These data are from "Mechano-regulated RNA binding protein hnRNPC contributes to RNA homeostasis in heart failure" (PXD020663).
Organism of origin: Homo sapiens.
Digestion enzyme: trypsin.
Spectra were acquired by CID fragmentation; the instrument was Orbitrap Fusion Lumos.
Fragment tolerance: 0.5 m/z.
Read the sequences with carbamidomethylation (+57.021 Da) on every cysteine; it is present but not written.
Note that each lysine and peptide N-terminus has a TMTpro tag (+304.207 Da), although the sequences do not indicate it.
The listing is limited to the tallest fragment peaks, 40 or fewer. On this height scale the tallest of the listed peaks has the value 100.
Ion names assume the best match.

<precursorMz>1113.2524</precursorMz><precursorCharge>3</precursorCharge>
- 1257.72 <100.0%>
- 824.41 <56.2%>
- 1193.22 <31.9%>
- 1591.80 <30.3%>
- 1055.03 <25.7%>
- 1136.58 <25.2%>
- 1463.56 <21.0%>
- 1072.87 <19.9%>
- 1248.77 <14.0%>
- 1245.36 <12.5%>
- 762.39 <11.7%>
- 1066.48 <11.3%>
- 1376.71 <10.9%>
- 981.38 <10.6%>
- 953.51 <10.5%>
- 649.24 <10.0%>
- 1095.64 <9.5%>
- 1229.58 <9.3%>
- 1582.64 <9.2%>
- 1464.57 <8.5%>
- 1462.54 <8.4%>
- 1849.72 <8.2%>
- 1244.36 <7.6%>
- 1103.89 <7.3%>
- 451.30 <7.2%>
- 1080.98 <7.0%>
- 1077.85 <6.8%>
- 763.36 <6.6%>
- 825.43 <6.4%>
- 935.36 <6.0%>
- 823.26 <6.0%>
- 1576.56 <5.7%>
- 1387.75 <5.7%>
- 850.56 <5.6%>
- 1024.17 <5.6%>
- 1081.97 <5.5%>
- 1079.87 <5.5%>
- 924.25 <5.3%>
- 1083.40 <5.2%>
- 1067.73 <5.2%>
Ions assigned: y1 (451.30); y4 (824.41); y5 (953.51); y6 (1066.48); y7 (1229.58); y8 (1376.71); b5^2+ (649.24); b9^2+ (924.25); b10^2+ (981.38); b11^2+ (1055.03); b12^2+ (1136.58); b13^2+ (1193.22); b14^2+ (1257.72); b16^2+ (1387.75); y5-H2O (935.36); b14-H2O^2+ (1248.77); y4 isotope (825.43)
Suggested sequence: EQW(+15.99)TKYEEENFYLEPYLK (medium, 65%)